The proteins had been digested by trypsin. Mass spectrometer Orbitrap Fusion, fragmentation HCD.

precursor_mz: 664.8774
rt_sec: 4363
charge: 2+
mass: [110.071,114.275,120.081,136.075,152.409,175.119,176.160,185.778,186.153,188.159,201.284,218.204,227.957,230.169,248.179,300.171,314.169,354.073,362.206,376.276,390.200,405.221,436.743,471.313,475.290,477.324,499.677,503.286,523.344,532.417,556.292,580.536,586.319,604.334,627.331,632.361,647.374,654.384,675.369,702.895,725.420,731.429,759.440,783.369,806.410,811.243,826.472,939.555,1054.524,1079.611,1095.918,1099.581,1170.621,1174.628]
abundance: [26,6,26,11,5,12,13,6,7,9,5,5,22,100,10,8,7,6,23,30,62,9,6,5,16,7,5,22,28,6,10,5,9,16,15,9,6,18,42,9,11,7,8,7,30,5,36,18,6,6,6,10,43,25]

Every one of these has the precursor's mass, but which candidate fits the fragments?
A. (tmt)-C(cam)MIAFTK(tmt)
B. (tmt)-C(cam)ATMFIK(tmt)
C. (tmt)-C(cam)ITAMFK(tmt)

The answer is (tmt)-C(cam)ITAMFK(tmt), option C.

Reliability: almost certain, 99%
Peaks accounted for: y1 376.276; y2 523.344; y3 654.384; y4 725.420; y5 826.472; y6 939.555; b1 390.200; b2 503.286; b3 604.334; b4 675.369; b5 806.410; y5-NH3++ 405.221; b3-H2O 586.319; a1 362.206; a2 475.290; a4 647.374; Imm-F 120.081; whole tag 230.169